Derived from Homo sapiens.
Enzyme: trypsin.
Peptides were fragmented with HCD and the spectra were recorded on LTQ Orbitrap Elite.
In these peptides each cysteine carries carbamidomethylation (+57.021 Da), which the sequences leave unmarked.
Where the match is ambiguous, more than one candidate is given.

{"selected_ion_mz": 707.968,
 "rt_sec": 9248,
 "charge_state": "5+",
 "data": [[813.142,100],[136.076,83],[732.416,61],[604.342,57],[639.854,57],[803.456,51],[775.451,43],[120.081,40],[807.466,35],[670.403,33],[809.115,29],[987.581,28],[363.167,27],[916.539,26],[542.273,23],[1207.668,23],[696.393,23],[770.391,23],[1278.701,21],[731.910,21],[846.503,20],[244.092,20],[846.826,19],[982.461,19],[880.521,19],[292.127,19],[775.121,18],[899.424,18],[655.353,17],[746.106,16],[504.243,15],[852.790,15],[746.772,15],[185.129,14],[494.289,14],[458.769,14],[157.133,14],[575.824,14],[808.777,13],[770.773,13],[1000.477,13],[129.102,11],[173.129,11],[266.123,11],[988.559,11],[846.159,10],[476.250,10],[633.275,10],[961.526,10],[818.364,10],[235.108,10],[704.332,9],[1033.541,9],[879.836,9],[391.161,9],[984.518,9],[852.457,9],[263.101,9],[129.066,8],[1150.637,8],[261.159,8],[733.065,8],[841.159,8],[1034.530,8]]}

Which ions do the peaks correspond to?
136.076 is immonium Y | 732.416 is y6 | 604.342 is y11^2+ | 639.854 is y12^2+ | 803.456 is y7 | 120.081 is immonium F | 809.115 is y22^3+ isotope | 987.581 is y9 | 363.167 is a4 | 916.539 is y8 | 1207.668 is y11 | 696.393 is y13^2+ | 1278.701 is y12 | 731.910 is y14^2+ | 244.092 is b3 | 292.127 is int. AGY | 504.243 is b5 | 852.790 is y23^3+ isotope | 185.129 is int. AI | 494.289 is y9^2+ | 458.769 is y8^2+ | 157.133 is int. AI-CO | 575.824 is y10^2+ | 808.777 is y22^3+ | 770.773 is y21^3+ | 129.102 is y1-H2O | 476.250 is a5 | 818.364 is b8 | 235.108 is int. YA | 704.332 is b7 | 391.161 is b4 | 852.457 is y23^3+ | 263.101 is int. DF | 129.066 is b2 | 1150.637 is y10 | 261.159 is int. FL | 733.065 is y20^3+

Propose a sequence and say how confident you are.
AGDFLEANYMNLQRSYTVAIAGYALAQMGRLK (prob. 90%)

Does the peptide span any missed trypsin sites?
missed=2; after R14 and R30.

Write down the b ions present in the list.
b2, b3, b4, b5, b7 and b8.

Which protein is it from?
Complement C3 (C3, P01024), residues 1172 to 1203.

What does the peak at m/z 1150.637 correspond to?
Ion y10 is the peak at m/z 1150.637: the last 10 residues (YALAQMGRLK), charge 1+.